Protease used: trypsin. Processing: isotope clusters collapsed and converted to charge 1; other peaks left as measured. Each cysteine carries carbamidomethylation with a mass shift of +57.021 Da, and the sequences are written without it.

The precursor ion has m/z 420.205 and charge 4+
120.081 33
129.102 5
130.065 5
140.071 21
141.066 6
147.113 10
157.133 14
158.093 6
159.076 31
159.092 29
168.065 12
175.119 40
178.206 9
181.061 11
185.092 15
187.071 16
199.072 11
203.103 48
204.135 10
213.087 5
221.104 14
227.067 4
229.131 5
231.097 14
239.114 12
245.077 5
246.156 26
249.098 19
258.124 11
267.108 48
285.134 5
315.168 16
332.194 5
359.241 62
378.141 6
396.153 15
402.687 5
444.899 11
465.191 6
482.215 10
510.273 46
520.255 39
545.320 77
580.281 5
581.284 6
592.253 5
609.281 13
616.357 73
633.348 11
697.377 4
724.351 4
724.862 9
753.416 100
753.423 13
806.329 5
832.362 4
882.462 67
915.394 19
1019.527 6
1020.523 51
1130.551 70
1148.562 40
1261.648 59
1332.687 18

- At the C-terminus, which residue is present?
  The residue is arginine (R).

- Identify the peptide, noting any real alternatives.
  {"TEDALEHEHAWLAR": "near certain, 99%"}

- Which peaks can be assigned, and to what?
  y1 = 175.119, y2 = 246.156, y3 = 359.241, y4 = 545.320, y5 = 616.357, y6 = 753.416, y7 = 882.462, y8 = 1019.527, y9 = 1148.562, y10 = 1261.648, y11 = 1332.687, y11+++ = 444.899, b2 = 231.097, y1-NH3 = 158.093, y2-NH3 = 229.131, y9-H2O = 1130.551, b2-H2O = 213.087, a2 = 203.103, int DA-CO = 159.076, int DA = 187.071, int ED-H2O = 227.067, int EH-CO = 239.114, int ED = 245.077, int EH-H2O = 249.098, int AW = 258.124, int EH = 267.108, int EHE-H2O = 378.141, int EHE = 396.153, imm(W) = 159.092

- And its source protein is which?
  Splicing factor 3A subunit 1 (LOC113493418, A0A7E5VFX0, Trichoplusia ni), residues 646 to 659.

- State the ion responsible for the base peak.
  m/z 753.416 = y6; the last 6 residues (HAWLAR), charge 1+.